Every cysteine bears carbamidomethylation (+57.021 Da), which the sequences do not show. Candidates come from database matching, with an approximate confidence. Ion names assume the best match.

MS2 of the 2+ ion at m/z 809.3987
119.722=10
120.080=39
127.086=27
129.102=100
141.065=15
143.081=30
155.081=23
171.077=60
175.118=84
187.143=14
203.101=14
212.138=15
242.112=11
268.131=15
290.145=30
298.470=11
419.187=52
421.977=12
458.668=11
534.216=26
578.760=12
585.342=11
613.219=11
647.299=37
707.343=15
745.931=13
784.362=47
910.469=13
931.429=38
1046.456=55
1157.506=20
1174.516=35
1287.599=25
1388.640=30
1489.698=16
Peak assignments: 120.080 immonium F, 175.118 y1, 203.101 int TT, 212.138 b2-H2O, 290.145 y2, 419.187 y3, 534.216 y4, 578.760 y9-H2O^2, 647.299 y5, 784.362 y6, 931.429 y7, 1046.456 y8, 1157.506 y9-NH3, 1174.516 y9, 1287.599 y10, 1388.640 y11, 1489.698 y12
Best match: KTTLQDFHLDEDR
Confidence: 99%
PTMs: none | Molecular formula: C69H108N20O25 | Source protein: Alpha-2 antiplasmin (Serpinf1, Q68G45) | Observed mass: 1616.783 Da | Order not shown by the fragments: none

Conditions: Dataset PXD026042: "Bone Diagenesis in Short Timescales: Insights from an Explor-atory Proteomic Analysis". Derived from Rattus rattus. Bone decalcified in 10% formic acid; the insoluble pellet was extracted with guanidine hydrochloride, buffer-exchanged, reduced, alkylated, trypsin-digested and C18-desalted; nanoLC-MS/MS on a Q Exactive Plus with a top-10 DDA method. Recorded for this sample: material: limb bone; extract: acid-insoluble guanidine hydrochloride extract. Digestion of the proteins employed trypsin.